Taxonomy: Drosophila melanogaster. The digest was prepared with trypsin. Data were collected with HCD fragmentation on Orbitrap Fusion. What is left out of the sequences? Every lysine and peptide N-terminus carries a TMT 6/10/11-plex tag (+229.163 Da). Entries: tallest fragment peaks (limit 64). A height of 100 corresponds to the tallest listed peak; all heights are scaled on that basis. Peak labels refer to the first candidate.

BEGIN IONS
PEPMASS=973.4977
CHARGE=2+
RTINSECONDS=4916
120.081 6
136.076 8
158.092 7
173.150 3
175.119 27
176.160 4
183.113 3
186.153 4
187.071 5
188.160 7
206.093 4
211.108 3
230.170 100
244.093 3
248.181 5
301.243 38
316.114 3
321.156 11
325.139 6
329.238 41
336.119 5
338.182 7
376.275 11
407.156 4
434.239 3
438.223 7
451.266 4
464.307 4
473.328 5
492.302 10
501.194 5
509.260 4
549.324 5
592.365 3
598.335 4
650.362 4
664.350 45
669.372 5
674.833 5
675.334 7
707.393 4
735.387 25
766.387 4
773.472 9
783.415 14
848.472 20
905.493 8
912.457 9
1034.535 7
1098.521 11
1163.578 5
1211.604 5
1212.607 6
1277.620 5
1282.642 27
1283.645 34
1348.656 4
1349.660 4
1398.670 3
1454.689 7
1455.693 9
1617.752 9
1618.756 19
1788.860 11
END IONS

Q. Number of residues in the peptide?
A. It has 15 residues.

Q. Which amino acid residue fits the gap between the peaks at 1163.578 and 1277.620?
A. Difference 114.042, in line with asparagine (N) (residue mass 114.043).

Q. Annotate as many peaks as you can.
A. 175.119 y1 +R | 338.182 y2 +Y | 451.266 y3 +L | 598.335 y4 +F | 669.372 y5 +A | 783.415 y6 +N | 912.457 y7 +E | 1098.521 y9 +GE | 1211.604 y10 +I | 1282.642 y11 +A | 1454.689 y13 +GD | 1617.752 y14 +Y | 329.238 b1 +V | 492.302 b2 +Y | 549.324 b3 +G | 664.350 b4 +D | 735.387 b5 +A | 848.472 b6 +I | 905.493 b7 +G | 1034.535 b8 +E | 1163.578 b9 +E | 1277.620 b10 +N | 1348.656 b11 +A | 158.092 y1-NH3 | 321.156 y2-NH3 | 434.239 y3-NH3 | 766.387 y6-NH3 | 301.243 a1 | 464.307 a2 | 707.393 a5 | 187.071 internal DA | 244.093 internal EN | 316.114 internal GEE | 336.119 internal YGD | 407.156 internal YGDA | 120.081 F immonium | 136.076 Y immonium | 230.170 whole tag | 1212.607 y10 iso1 | 1283.645 y11 iso1 | 1349.660 b11 iso1 | 1455.693 y13 iso1

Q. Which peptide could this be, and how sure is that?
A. VYGDAIGEENAFLYR
Match confidence: 0.99
Competing matches: none

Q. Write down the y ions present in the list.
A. y1, y2, y3, y4, y5, y6, y7, y9, y10, y11, y13 and y14.

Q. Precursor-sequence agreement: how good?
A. theoretical_mz=973.4965; error=+1.2 ppm.

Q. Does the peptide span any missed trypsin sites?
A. There are none.